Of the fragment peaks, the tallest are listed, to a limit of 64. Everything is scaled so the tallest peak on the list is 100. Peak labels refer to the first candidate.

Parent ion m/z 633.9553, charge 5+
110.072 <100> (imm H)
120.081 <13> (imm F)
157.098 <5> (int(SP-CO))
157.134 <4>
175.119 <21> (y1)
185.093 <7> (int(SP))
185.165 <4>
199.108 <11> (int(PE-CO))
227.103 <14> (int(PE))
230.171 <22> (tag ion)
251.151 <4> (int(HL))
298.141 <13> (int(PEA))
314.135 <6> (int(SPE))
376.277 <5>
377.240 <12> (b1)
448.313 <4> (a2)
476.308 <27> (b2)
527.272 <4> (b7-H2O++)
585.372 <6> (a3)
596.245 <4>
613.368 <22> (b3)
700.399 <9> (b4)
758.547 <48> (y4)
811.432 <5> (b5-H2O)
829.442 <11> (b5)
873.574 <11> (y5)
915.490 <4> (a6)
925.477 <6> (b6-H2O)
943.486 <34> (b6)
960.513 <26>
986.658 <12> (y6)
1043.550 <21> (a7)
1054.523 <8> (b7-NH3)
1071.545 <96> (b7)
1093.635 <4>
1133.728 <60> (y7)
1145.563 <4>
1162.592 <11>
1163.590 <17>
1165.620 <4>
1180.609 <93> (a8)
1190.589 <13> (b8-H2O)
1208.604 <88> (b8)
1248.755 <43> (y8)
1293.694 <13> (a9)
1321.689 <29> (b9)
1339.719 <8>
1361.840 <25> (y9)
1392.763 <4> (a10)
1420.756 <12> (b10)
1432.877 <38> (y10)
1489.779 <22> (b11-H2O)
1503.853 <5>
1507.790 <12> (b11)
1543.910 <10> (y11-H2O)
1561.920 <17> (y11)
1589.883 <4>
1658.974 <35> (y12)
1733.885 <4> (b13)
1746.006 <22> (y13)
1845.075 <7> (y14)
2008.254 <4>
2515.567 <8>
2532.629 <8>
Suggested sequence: [TMT6plex]-FVHSENQHLVSPEALDFLDK[TMT6plex]LLR
Probability correct: 99%
Mass error: +0.4 ppm

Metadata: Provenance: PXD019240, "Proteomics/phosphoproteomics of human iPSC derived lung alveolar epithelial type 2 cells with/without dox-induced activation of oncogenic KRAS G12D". Taxon: Homo sapiens. Recorded for this sample: strain: iPSC line with NKX2-1 GFP and SFTPC tdTomato reporters; material: iPSC-derived alveolar epithelial type 2 cells; genotype: doxycycline-inducible KRAS G12D in AAVS1; extract: whole proteome; tmt mix: doxycycline vs vehicle. The peptides come from proteins digested with trypsin. For these measurements the instrument was Q Exactive HF-X. Where isotope peaks gave a fragment's charge, it was converted to its singly charged m/z.